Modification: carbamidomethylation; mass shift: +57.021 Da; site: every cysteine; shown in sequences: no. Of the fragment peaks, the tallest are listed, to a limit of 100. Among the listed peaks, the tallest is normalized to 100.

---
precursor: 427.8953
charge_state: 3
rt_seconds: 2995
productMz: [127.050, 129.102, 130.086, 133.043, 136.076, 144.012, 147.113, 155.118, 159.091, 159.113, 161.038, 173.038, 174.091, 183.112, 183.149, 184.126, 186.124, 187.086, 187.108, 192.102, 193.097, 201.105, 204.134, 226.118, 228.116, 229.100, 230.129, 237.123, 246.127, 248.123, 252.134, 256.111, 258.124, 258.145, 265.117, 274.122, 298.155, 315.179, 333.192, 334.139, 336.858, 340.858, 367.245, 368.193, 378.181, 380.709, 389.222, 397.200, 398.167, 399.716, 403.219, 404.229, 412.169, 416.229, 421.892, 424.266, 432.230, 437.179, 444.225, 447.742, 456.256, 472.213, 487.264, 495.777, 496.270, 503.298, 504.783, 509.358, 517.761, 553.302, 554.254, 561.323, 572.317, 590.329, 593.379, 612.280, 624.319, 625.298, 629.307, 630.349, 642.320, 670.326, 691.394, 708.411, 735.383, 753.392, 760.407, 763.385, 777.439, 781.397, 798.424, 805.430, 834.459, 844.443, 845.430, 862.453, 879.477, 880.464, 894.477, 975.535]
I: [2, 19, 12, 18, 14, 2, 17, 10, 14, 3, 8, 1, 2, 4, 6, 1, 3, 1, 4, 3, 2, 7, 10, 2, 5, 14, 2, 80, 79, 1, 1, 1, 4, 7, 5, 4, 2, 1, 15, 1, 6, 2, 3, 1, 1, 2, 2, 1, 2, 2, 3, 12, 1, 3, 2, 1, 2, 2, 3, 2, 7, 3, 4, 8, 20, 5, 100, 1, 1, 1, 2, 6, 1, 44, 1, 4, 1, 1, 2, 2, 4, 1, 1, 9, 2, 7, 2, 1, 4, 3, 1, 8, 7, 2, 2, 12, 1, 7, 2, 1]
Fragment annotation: 147.113 = y1, 204.134 = y2, 472.213 = y5, 642.320 = y7, 798.424 = y8, 399.716 = y8 2+, 456.256 = y9 2+, 504.783 = y10 2+, 336.858 = y10 3+, 561.323 = y11 2+, 274.122 = b2, 129.102 = y1-H2O, 130.086 = y1-NH3, 186.124 = y2-H2O, 187.108 = y2-NH3, 625.298 = y7-NH3, 781.397 = y8-NH3, 894.477 = y9-NH3, 447.742 = y9-NH3 2+, 495.777 = y10-H2O 2+, 496.270 = y10-NH3 2+, 256.111 = b2-H2O, 133.043 = a1, 246.127 = a2, 421.892 = p-H2O 3+, 367.245 = int. PIR, 424.266 = int. PIRG
Peptide matches:
1) CLPIRGID(-18.01)GNGK - high
Modifications: dehydration on D8 | Chemical formula: C54H92N18O16S | Calculated mass: 1280.6659 Da | Error: -1.5 ppm | Matched intensity: 46% | Bond coverage: 8 of 11 | Neutral mass: 1280.664 Da

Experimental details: The peptides come from proteins digested with trypsin. The instrument was Orbitrap Exploris 480, and the fragmentation method was HCD.